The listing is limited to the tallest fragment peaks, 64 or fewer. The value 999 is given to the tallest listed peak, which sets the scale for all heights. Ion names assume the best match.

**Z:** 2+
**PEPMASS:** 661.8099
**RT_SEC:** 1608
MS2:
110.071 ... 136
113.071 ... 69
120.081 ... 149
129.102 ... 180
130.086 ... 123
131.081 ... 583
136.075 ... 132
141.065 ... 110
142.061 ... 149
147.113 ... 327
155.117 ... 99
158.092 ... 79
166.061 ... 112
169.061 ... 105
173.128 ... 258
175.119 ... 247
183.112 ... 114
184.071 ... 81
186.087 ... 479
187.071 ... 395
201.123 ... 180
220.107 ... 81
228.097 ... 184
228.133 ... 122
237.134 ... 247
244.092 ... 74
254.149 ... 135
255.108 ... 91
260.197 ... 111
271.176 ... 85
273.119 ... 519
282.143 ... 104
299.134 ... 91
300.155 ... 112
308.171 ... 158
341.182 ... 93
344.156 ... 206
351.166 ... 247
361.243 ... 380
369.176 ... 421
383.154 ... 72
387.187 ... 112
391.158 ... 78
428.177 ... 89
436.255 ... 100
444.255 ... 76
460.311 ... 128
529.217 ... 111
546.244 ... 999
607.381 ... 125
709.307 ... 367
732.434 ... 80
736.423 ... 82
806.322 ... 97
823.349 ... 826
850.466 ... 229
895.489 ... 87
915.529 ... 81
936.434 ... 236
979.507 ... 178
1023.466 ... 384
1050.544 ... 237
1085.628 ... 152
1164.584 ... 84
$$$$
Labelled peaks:
175.119  y1 +R
546.244  y4 +PNC(cam)
709.307  y5 +Y
823.349  y6 +N
936.434  y7 +I
1023.466  y8 +S
187.071  b2 +EG
300.155  b3 +L
387.187  b4 +S
158.092  y1-NH3
529.217  y4-NH3
806.322  y6-NH3
169.061  b2-H2O
282.143  b3-H2O
369.176  b4-H2O
136.075  imm. Y
Hits: {"EGLSINYPNC(cam)R": "99%"}
Calculated mass: 1321.6085 Da
Precursor error: -2.4 ppm
Observed mass: 1321.605 Da

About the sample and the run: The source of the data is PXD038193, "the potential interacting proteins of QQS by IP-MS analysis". Sample origin: Arabidopsis thaliana. The sample: material: anthers; time: flower stage 12-15; genotype: wild type; extract: anti-FLAG immunoprecipitation. The digest was prepared with trypsin. Acquisition: HCD on LTQ.